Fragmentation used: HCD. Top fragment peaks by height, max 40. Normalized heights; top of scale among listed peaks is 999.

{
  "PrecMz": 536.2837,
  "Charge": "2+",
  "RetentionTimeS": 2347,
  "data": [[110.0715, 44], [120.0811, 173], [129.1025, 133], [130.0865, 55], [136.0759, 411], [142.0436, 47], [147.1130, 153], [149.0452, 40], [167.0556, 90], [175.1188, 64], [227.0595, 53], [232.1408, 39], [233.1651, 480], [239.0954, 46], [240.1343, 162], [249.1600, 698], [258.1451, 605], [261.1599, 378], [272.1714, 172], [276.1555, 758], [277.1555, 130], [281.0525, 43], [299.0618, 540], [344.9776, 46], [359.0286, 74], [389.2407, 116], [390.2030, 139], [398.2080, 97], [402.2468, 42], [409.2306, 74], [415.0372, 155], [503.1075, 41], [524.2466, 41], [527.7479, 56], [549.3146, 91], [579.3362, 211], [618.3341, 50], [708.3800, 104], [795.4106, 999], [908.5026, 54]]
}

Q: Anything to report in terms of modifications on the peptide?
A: Negative.

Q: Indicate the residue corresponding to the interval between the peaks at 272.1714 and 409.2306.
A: The distance between the peaks is 137.0592, which fits the residue mass of histidine (H), 137.0589.

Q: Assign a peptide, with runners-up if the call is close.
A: YISEGLHPR
How sure: almost certain
Lower-ranked matches: none found

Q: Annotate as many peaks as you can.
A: 795.41 (y7); 249.16 (a2); 136.08 (Imm-Y); 579.34 (y5); 272.17 (y2); 277.16 (b2); 708.38 (y6); 398.21 (y7++); 409.23 (y3); 175.12 (y1); 908.50 (y8); 110.07 (Imm-H)

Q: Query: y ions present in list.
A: y1, y2, y3, y5, y6, y7 and y8.